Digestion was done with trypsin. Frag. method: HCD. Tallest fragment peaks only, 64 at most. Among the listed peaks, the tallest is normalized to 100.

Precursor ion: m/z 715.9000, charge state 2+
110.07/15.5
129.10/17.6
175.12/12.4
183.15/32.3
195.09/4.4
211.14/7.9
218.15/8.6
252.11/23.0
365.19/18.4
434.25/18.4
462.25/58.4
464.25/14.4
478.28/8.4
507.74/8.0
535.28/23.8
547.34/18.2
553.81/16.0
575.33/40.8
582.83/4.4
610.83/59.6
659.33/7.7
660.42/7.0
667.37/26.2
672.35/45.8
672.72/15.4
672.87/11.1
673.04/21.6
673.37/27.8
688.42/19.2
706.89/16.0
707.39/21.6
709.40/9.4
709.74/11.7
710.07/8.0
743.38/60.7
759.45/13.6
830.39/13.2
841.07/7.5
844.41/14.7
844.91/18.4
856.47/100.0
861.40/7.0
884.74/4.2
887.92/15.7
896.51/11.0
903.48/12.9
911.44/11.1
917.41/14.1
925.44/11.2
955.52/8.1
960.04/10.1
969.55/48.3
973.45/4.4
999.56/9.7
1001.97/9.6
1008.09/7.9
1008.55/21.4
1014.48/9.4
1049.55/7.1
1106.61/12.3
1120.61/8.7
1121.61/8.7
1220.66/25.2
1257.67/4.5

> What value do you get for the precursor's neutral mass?
In daltons, 1429.785, from (m/z − 1.00728) × 2.

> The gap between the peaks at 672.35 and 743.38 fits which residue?
Observed difference: 71.03. Matching residue: alanine (A). Residue mass: 71.04.

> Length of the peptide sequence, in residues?
The peptide is 14 residues long.

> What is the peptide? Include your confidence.
1. PIGGHILAHASTTR	very strong, 99%

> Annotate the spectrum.
ion	m/z
y1	175.12
y4	464.25
y5	535.28
y6	672.35
y7	743.38
y8	856.47
y9	969.55
y10	1106.61
y10++	553.81
y12	1220.66
y12++	610.83
y13++	667.37
b2	211.14
b5	462.25
b6	575.33
b7	688.42
b8	759.45
b9	896.51
a2	183.15
a5	434.25
a6	547.34
a7	660.42
precursor-H2O++	706.89
precursor-NH3++	707.39
internal GH	195.09
internal GGH	252.11
internal IGGH	365.19
imm(H)	110.07

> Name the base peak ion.
What appears at m/z 856.47 is y8, namely the last 8 residues (LAHASTTR), charge 1+.

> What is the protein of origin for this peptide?
Meiotic recombination protein DMC1/LIM15 homolog (DMC1, Q14565), residues 287 to 300.

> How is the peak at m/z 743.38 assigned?
Ion: y7. m/z: 743.38. Corresponds to the last 7 residues (AHASTTR), charge 1+.